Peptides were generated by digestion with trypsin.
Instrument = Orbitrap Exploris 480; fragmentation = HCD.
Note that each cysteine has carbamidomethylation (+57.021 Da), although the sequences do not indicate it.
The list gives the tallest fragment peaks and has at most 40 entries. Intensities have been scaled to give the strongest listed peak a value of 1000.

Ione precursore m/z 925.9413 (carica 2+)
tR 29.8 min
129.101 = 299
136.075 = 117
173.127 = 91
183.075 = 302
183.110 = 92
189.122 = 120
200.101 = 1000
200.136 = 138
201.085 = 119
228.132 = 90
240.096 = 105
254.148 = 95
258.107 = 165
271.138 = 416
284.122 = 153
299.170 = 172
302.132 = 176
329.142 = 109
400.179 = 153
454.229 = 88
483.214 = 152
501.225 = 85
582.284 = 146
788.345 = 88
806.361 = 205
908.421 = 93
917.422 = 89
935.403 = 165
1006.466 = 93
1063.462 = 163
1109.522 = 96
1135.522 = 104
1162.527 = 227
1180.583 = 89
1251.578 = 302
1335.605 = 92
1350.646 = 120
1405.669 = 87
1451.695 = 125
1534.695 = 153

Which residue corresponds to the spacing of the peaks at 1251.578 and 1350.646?
The step is 99.068; valine (V) has residue mass 99.068 and matches it.

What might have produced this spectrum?
AQAETVGDNYDKIEQVA
Estimated probability: 99%

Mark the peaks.
m/z 136.075: imm(Y)
m/z 183.075: b2-NH3+
m/z 189.122: y2+
m/z 200.101: b2+
m/z 201.085: AE internal
m/z 228.132: QV internal
m/z 240.096: EQ-H2O internal
m/z 258.107: EQ internal
m/z 271.138: b3+
m/z 284.122: AET-H2O internal
m/z 299.170: y3-H2O+
m/z 302.132: AET internal
m/z 329.142: QAE internal
m/z 400.179: b4+
m/z 483.214: b5-H2O+
m/z 501.225: b5+
m/z 582.284: b6-H2O+
m/z 917.422: prec-NH3++
m/z 1251.578: y11+
m/z 1350.646: y12+
m/z 1451.695: y13+
m/z 1534.695: b14+

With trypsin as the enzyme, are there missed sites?
Yes, 1: after K12.

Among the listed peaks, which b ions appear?
b2, b3, b4, b5 and b14.

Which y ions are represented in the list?
y2, y11, y12 and y13.